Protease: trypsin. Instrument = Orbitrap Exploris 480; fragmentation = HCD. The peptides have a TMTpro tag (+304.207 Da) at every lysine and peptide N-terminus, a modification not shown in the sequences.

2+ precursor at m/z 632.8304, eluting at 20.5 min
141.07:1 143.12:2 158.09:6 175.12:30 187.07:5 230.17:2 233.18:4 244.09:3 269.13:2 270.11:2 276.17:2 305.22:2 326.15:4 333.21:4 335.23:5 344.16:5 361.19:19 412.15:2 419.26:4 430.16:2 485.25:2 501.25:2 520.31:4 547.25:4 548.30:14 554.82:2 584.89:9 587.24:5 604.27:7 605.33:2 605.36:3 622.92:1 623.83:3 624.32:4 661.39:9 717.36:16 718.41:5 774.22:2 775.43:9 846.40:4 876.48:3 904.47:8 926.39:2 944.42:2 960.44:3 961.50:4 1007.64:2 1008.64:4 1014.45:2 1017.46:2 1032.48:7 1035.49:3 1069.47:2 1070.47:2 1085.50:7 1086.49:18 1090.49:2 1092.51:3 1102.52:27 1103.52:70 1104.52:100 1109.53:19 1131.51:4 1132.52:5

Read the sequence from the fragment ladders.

The precursor at m/z 632.8304, charge 2+, has a neutral mass of 1263.646 Da.

y series, read from the C-terminus, beginning at water plus a proton (19.018):
y1 175.12: +156.10 = R
y? 361.19: +186.07 = possibly W, or A + D, or E + G (order not shown)
y? 547.25: +186.06 = possibly W, or A + D, or E + G (order not shown)
y? 604.27: +57.02 = G
y? 717.36: +113.09 = L/I
y? 846.40: +129.04 = E
MH+ minus the last y ion: 418.25 = N with the terminal +304.21

b ladder from the N-terminus, baseline proton = 1.007:
b1 419.26: +418.25 = N with the terminal +304.21
b2 548.30: +129.04 = E
b3 661.39: +113.09 = L/I
b4 718.41: +57.02 = G
b5 775.43: +57.02 = G
b6 904.47: +129.04 = E
b7 961.50: +57.03 = G
Difference between MH+ less water and the last b ion: 285.14 = possibly E + R, or V + W (order not shown)

From b 961.50, y 175.12 and the neutral mass: 129.04 = E

Spectrum assigned to NEIGGEGER (calc. 1263.638 Da). The masses do not tell L from I, so that choice is not read from the ladders.

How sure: confident, 99%
Marked peaks: y1 175.12; y3 361.19; y7 717.36; b2 548.30; b5 775.43; b3 661.39; b6 904.47; y6 604.27; y1-NH3 158.09; y6-NH3 587.24; b4 718.41; y3-NH3 344.16; precursor-NH3++ 624.32; y8 846.40; b1 419.26; a2 520.31; y5 547.25; b7 961.50; a6 876.48; precursor-H2O++ 623.83; int GGE 244.09; intact tag 305.22